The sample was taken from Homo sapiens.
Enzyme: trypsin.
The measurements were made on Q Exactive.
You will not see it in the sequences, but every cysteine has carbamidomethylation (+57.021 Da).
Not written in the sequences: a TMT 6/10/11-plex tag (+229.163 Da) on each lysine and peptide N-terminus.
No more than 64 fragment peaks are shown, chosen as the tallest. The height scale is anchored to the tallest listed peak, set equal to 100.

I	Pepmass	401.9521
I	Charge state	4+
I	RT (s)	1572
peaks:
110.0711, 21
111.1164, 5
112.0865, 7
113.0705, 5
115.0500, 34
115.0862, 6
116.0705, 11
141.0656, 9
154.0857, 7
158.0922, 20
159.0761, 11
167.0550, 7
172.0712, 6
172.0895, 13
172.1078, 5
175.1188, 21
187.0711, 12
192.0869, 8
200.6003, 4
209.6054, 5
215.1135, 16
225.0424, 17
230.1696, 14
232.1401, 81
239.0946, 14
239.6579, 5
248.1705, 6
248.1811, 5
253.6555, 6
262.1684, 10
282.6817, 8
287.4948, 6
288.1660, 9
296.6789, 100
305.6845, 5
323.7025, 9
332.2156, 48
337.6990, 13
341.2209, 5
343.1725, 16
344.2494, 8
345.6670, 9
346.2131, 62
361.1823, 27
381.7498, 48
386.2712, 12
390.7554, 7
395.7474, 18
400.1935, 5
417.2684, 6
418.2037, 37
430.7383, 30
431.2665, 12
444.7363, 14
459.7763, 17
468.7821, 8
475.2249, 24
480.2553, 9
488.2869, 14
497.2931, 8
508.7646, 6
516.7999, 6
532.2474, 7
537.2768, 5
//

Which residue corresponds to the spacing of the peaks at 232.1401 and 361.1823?
Observed 129.0422, residue mass 129.0426, matched to glutamate (E).

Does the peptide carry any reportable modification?
Yes, phosphorylation on S3.

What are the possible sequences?
RHS[+79.9663]VVAGGGGGEGR
Est. probability: 99%

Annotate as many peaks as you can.
H immonium = 110.07, R-NH3 immonium = 112.09, int GG = 115.05, y1-NH3 = 158.09, int GE-CO = 159.08, int GGG = 172.07, y3-H2O²⁺ = 172.09, y1 = 175.12, int GE = 187.07, y4-H2O²⁺ = 200.60, y4²⁺ = 209.61, y2-NH3 = 215.11, cleaved tag = 230.17, y2 = 232.14, b2-NH3²⁺ = 253.66, b2²⁺ = 262.17, b3-H3PO4²⁺ = 296.68, y3-H2O = 343.17, b3²⁺ = 345.67, b4-H3PO4²⁺ = 346.21, y3 = 361.18, b1 = 386.27, b5-H3PO4²⁺ = 395.75, y4-H2O = 400.19, y4 = 418.20, b6-H3PO4²⁺ = 431.27, b5²⁺ = 444.74, b7-H3PO4²⁺ = 459.78, y5 = 475.22, b6²⁺ = 480.26, b8-H3PO4²⁺ = 488.29, b7²⁺ = 508.76, b9-H3PO4²⁺ = 516.80, y6 = 532.25, b8²⁺ = 537.28

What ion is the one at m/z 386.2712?
The signal at m/z 386.2712 is annotated b1: the first residue (R), charge 1+.

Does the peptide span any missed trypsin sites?
1 in total, after R1.

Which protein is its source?
La-related protein 1 (LARP1, Q6PKG0), residues 1038 to 1051.

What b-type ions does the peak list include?
b1, b2, b3, b5, b6, b7 and b8.